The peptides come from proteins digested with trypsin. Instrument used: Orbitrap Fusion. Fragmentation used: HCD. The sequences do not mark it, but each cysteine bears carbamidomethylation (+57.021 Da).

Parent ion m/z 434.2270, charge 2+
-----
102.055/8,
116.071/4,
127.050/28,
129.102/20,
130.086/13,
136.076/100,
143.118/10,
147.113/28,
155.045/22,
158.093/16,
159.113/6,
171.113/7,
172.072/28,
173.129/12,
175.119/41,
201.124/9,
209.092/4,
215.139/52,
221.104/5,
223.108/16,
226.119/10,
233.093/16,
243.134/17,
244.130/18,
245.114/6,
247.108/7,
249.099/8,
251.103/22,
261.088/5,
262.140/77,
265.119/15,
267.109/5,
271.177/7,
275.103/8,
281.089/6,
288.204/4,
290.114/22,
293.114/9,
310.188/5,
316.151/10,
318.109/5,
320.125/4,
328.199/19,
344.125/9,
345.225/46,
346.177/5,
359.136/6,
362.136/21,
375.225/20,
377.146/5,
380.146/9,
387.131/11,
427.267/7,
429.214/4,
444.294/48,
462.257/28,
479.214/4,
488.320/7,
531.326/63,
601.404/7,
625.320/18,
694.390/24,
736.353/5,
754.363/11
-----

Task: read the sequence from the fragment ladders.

In neutral form, the 2+ precursor at m/z 434.2270 has a mass of 866.439 Da.

y ladder, starting at 19.018 for water plus a proton, read from the C-terminus:
y1 147.113: +128.095 = K
y2 262.140: +115.027 = D
y3 375.225: +113.085 = L/I
y4 462.257: +87.032 = S
y5 625.320: +163.063 = Y
y6 754.363: +129.043 = E
From the final y ion to the full peptide (MH+): 113.08 = L/I

With a calculated mass of 866.439 Da, IEYSIDK is the matched peptide. Caveat: nothing in these steps tells L from I.

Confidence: very strong, 99%
Fragment annotation:
immonium E 102.055
y1-H2O 129.102
y1-NH3 130.086
immonium Y 136.076
y1 147.113
a2 215.139
b2 243.134
y2-H2O 244.130
y2-NH3 245.114
y2 262.140
internal SID 316.151
internal EYS-H2O 362.136
y3 375.225
internal EYS 380.146
y4 462.257
internal YSID 479.214
y5 625.320
y6-H2O 736.353
y6 754.363